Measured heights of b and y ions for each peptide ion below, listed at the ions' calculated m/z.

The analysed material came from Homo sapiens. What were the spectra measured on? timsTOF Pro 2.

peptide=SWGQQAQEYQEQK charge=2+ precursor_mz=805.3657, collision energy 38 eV
274.119=416 b2+, 404.214=453 y3+, 459.199=342 b4+, 532.273=322 y4+, 587.257=265 b5+
658.294=483 b6+, 695.336=432 y5+, 824.378=144 y6+, 915.396=396 b8+, 952.437=379 y7+
1023.474=999 y8+, 1151.533=255 y9+, 1336.613=171 y11+

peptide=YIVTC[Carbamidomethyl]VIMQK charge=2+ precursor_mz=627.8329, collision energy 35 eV
277.155=598 b2+, 406.212=757 y3+, 519.296=529 y4+, 618.364=661 y5+, 778.395=374 y6+
849.454=278 b7+, 879.443=392 y7+, 978.511=999 y8+, 980.494=374 b8+, 1091.595=292 y9+

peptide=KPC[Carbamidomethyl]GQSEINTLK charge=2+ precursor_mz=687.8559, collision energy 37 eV
226.155=588 b2+, 260.197=581 y2+, 443.207=999 b4+, 475.287=513 y4+, 717.414=800 y6+
787.340=780 b7+, 804.446=671 y7+, 900.424=746 b8+, 989.526=643 y9+, 1014.467=691 b9+
1115.515=417 b10+, 1149.557=753 y10+, 1246.610=287 y11+

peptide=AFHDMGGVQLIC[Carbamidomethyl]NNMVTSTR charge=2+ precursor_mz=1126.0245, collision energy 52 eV
356.172=981 b3+, 659.261=687 b6+, 694.355=999 y6+, 1082.472=874 y9+, 1195.556=544 y10+

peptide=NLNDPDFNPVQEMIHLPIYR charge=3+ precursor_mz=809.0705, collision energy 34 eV
457.204=464 b4+, 548.319=892 y4+, 650.348=535 y10++, 661.403=692 y5+, 748.408=963 y12++
805.430=992 y13++, 816.352=671 b7+, 878.964=999 y14++, 911.546=328 y7+, 930.395=342 b8+
985.004=392 y16++, 1042.517=814 y17++, 1042.587=357 y8+, 1099.539=835 y18++, 1171.629=557 y9+

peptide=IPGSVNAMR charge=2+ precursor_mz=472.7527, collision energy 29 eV
491.239=337 y4+, 568.309=999 b6+, 590.308=749 y5+, 677.340=787 y6+, 734.361=803 y7+
831.414=228 y8+

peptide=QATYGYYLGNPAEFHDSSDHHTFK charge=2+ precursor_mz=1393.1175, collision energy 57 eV
521.235=697 b5+, 532.288=999 y4+, 669.347=662 y5+, 958.438=825 y8+, 1017.468=987 b9+
1357.592=407 y11+, 1654.724=360 y14+

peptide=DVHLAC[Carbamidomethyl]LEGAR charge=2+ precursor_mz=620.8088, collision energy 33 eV
352.162=899 b3+, 432.220=778 y4+, 465.246=369 b4+, 536.283=744 b5+, 705.335=738 y6+
776.372=999 y7+, 889.456=396 y8+, 938.440=375 b8+, 1026.515=523 y9+

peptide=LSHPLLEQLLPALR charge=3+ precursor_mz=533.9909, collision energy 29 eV
338.182=477 b3+, 395.727=700 b7++, 435.235=441 b4+, 456.293=674 y4+, 459.756=384 b8++
548.319=999 b5+, 569.377=923 y5+, 661.403=508 b6+, 682.461=482 y6+, 790.446=424 b7+
810.520=317 y7+, 918.504=544 b8+, 939.562=566 y8+, 1031.588=116 b9+

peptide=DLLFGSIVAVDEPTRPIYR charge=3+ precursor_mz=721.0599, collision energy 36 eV
451.764=407 y7++, 516.285=988 y8++, 548.319=428 y4+, 623.333=491 y10++, 633.324=402 b6+
658.852=703 y11++, 708.386=418 y12++, 764.928=772 y13++, 808.444=565 y14++, 836.954=999 y15++
910.489=227 y16++, 912.499=455 b17++, 967.031=597 y17++